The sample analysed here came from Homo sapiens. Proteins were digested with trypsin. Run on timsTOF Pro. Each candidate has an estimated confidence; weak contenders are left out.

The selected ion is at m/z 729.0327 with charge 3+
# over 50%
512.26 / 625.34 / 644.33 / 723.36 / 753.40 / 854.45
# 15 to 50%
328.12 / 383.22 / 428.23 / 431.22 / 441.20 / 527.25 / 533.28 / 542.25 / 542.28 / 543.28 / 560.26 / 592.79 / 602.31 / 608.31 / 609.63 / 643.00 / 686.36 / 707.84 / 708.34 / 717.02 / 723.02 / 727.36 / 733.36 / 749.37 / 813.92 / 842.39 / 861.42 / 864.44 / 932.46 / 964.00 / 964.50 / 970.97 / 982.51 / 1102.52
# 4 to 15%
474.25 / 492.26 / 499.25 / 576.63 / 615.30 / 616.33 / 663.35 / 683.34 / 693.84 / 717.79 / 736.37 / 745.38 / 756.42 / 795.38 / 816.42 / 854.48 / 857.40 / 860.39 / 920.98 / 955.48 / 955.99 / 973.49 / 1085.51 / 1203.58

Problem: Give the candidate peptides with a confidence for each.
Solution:
  EESITKGDLETQTQLEHAR [99%]

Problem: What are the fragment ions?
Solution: 328.12 [b3-H2O], 383.22 [y3], 431.22 [int. ESIT], 441.20 [b4-H2O], 512.26 [y4], 533.28 [y9-H2O 2+], 542.25 [b5-H2O], 542.28 [y9 2+], 560.26 [b5], 608.31 [y5-NH3], 625.34 [y5], 643.00 [y17 3+], 663.35 [y11 2+], 707.84 [b13-H2O 2+], 708.34 [b13-NH3 2+], 723.02 [precursor-H2O 3+], 723.36 [precursor-NH3 3+], 727.36 [b7-H2O], 736.37 [y6-NH3], 745.38 [b7], 749.37 [y13 2+], 753.40 [y6], 842.39 [b8-H2O], 854.45 [y7], 860.39 [b8], 955.48 [b9-H2O], 964.00 [y17 2+], 964.50 [y8-H2O], 973.49 [b9], 982.51 [y8], 1085.51 [b10-NH3], 1102.52 [b10], 1203.58 [b11]